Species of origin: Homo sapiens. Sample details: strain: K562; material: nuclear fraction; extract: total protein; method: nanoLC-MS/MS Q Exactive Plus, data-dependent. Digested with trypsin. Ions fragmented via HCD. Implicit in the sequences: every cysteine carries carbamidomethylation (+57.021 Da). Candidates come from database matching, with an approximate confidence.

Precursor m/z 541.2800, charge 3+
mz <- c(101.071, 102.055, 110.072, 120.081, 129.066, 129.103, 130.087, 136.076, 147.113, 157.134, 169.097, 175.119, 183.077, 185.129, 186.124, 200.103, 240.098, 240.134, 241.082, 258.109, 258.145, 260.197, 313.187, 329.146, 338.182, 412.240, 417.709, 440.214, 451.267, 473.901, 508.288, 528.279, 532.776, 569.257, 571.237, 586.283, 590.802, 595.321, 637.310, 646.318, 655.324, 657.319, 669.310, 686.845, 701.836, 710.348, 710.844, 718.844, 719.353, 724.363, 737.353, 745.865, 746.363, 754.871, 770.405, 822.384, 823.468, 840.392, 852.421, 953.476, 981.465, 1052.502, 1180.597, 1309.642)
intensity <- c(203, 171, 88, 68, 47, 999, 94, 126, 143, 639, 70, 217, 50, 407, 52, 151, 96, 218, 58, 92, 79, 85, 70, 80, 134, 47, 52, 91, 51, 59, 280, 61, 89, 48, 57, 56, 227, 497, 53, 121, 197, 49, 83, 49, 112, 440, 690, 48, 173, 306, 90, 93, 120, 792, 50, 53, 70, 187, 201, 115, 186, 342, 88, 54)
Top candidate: IAQEKAEQESGLYR
Posterior probability: 0.99
Close rivals: none close
Modified residues: none
From protein: Midasin (MDN1, Q9NU22)
Location: 3541-3554
Precursor neutral mass: 1620.818 Da
Order taken from the database: none
Peak labels: 101.071 [imm Q], 102.055 [imm E], 136.076 [imm Y], 157.134 [a(2)], 175.119 [y(1)], 185.129 [b(2)], 200.103 [internal AQ], 240.098 [internal QE-18], 240.134 [internal EK-18], 258.109 [internal QE], 258.145 [internal EK], 313.187 [b(3)], 329.146 [internal AQE], 338.182 [y(2)], 417.709 [y(7)-18^2+], 451.267 [y(3)], 508.288 [y(4)], 586.283 [b(11)^2+], 590.802 [y(10)^2+], 595.321 [y(5)], 646.318 [y(11)-18^2+], 655.324 [y(11)^2+], 710.348 [y(12)-18^2+], 710.844 [y(12)-17^2+], 719.353 [y(12)^2+], 724.363 [y(6)], 745.865 [y(13)-18^2+], 746.363 [y(13)-17^2+], 754.871 [y(13)^2+], 770.405 [b(7)], 852.421 [y(7)], 981.465 [y(8)], 1052.502 [y(9)], 1180.597 [y(10)], 1309.642 [y(11)]